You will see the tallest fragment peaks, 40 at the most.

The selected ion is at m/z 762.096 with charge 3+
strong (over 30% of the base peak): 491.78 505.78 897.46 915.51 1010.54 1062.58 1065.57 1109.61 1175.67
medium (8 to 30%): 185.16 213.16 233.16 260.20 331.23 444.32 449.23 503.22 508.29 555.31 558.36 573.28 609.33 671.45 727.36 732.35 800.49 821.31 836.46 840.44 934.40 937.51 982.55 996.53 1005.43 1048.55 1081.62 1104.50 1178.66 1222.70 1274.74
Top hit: GMLRDPGIGLVLFDELNIALK [99%]
Mods: none | Elemental formula: C104H174N26O29S | Explained intensity: 76% | From protein: Corrinoid adenosyltransferase (btuR, Q0K7H6) | Residues: 128-148
Interpreted peaks: 260.20 y2+; 331.23 y3+; 444.32 y4+; 558.36 y5+; 671.45 y6+; 800.49 y7+; 915.51 y8+; 1062.58 y9+; 1175.67 y10+; 1274.74 y11+; 573.28 b5+; 727.36 b7+; 840.44 b8+; 897.46 b9+; 449.23 b9++; 1010.54 b10+; 505.78 b10++; 1109.61 b11+; 555.31 b11++; 1222.70 b12+; 982.55 a10+; 1081.62 a11+; 185.16 internal LV-CO; 213.16 internal LV
Probably mixed in: M(ox)KDEDWLAVIQTNLTSVFR (3+, m/z 761.39): 508.29 y4+; 609.33 y5+; 821.31 b6+; 836.46 y7+; 934.40 b7+; 937.51 y8+; 1005.43 b8+; 1065.57 y9+; 1104.50 b9+; 1178.66 y10+

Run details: The sample was sourced from Cupriavidus necator H16. Sample conditions: strain: H16 (DSM 428); genome: GCA_000009285.2; material: whole cells; setting: chemostat steady state; medium: minimal medium, ammonium limitation (fructose carbon source); dilution rate: 0.20 per hour. Proteolysis was carried out with trypsin. Instrument: Q Exactive HF (fragmentation by HCD).